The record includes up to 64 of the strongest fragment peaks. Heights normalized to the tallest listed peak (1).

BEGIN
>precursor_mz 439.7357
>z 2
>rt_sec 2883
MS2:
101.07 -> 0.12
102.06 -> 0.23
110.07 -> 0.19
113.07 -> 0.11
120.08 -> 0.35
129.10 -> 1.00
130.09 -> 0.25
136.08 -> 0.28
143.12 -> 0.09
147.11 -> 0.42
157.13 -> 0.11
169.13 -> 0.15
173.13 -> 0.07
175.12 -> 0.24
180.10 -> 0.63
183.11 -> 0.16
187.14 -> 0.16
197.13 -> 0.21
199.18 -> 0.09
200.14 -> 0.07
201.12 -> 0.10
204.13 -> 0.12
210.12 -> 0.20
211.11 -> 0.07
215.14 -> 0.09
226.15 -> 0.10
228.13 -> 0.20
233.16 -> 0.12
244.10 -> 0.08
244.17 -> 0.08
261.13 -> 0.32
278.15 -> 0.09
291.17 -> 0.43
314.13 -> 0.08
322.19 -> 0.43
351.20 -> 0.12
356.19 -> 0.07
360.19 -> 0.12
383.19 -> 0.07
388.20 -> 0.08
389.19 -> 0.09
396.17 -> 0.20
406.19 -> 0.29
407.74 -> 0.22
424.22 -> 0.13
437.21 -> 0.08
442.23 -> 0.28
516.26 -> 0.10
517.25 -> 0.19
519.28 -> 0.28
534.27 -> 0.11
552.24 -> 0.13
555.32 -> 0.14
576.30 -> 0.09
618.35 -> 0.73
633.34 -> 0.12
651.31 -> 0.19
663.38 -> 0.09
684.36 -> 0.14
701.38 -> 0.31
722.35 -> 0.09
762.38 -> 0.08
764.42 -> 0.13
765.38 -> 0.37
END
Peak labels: [(147.11, "y1 +K"), (204.13, "y2 +G"), (291.17, "y3 +S"), (406.19, "y4 +D"), (519.28, "y5 +L"), (618.35, "y6 +V"), (765.38, "y7 +M(+15.99)"), (383.19, "y7^2"), (261.13, "b2 +IM(+15.99)"), (360.19, "b3 +V"), (129.10, "y1-18"), (130.09, "y1-17"), (701.38, "y7-64"), (351.20, "y7-64^2"), (197.13, "b2-64"), (407.74, "p-64^2")]
Assignment: IM(+15.99)VLDSGK (prob. 0.99)
Mods: oxidation on M2 | Molecular formula: C37H67N9O13S | Theoretical neutral mass: 877.4579 Da | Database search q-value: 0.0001 | Protein: ATP-binding cassette sub-family C member 2 (Abcc2, Q8VI47) | Location: 1502-1509 | Observed mass: 877.457 Da | Stretches of unproven order: none

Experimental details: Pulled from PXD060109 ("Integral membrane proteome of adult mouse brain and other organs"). Sample: Mus musculus. Experimental condition: genotype: wild type; material: kidney; extract: integral membrane fraction (carbonate-extracted); time: adult. Proteins were cut into peptides with trypsin.